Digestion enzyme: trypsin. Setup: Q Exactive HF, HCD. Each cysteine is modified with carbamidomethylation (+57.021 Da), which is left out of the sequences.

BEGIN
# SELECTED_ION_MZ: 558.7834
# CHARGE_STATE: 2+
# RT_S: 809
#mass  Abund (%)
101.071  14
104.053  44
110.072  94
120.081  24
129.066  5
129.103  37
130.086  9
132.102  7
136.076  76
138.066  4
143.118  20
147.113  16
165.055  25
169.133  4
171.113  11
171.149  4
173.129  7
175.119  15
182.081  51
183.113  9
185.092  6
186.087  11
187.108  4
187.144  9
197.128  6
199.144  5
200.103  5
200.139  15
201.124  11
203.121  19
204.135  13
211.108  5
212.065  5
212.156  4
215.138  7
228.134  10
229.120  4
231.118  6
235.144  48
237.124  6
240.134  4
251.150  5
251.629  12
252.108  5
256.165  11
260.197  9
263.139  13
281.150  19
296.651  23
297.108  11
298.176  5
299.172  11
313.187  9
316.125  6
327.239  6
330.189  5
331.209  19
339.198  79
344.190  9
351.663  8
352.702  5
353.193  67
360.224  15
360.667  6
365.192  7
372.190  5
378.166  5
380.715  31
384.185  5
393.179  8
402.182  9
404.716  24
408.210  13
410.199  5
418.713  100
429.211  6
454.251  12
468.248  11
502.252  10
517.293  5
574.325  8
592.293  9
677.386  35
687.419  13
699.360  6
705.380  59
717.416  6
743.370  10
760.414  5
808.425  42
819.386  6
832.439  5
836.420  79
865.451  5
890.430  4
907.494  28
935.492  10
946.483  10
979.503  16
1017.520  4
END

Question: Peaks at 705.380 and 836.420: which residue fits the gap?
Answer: A gap of 131.040 fits methionine (M), residue mass 131.040.

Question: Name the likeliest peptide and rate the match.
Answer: HNRPSIMVY - secure, 99%

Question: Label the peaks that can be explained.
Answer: M immonium 104.053 | H immonium 110.072 | Y immonium 136.076 | int. SI-CO 173.129 | y(1)+ 182.081 | int. SI-H2O 183.113 | int. PS 185.092 | int. SI 201.124 | int. MV-CO 203.121 | int. MV 231.118 | b(2)+ 252.108 | y(2)-H2O+ 263.139 | y(2)+ 281.150 | b(5)++ 296.651 | int. PSI 298.176 | b(6)-H2O++ 344.190 | b(6)++ 353.193 | b(3)+ 408.210 | b(7)-NH3++ 410.199 | b(7)++ 418.713 | b(8)++ 468.248 | b(5)+ 592.293 | a(6)+ 677.386 | b(6)+ 705.380 | a(7)+ 808.425 | b(7)-NH3+ 819.386 | b(7)+ 836.420 | a(8)+ 907.494 | b(8)+ 935.492 | y(8)+ 979.503